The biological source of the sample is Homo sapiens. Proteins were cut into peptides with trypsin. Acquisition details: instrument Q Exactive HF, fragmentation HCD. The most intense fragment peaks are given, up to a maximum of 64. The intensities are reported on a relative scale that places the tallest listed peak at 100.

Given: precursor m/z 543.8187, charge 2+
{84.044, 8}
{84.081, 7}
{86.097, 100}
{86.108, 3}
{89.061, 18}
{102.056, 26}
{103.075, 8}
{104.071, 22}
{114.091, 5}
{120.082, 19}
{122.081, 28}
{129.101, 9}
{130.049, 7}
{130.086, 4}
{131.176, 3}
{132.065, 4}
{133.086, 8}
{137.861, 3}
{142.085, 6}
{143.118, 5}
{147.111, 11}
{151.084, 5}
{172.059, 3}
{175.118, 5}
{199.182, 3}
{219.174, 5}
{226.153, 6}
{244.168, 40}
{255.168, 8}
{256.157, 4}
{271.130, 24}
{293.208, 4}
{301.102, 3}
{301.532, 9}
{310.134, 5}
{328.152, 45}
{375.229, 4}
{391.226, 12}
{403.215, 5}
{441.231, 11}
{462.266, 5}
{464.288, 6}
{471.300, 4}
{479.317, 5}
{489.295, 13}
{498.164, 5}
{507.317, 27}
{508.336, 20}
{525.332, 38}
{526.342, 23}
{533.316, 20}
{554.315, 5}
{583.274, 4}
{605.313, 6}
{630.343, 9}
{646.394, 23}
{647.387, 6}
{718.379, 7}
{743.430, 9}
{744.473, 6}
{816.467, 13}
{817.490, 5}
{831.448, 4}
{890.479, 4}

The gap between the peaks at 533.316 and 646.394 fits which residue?
Gap: 113.078 | Match: leucine or isoleucine (L/I) | Residue mass: 113.084

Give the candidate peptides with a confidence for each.
(fo)-IEGLLAAFPK
Estimated probability: 90%

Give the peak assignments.
84.044: immonium E-H2O
84.081: immonium K-NH3
86.097: immonium L/I
102.056: immonium E
114.091: a1
120.082: immonium F
129.101: y1-H2O
130.086: y1-NH3
142.085: b1
147.111: y1
226.153: y2-H2O
244.168: y2
271.130: b2
310.134: b3-H2O
328.152: b3
441.231: b4
462.266: y4
533.316: y5
554.315: b5
646.394: y6

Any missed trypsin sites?
Missed sites: 0.

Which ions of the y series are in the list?
y1, y2, y4, y5 and y6.

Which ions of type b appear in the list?
b1, b2, b3, b4 and b5.

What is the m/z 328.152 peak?
m/z 328.152 is b3: the first 3 residues (IEG), charge 1+.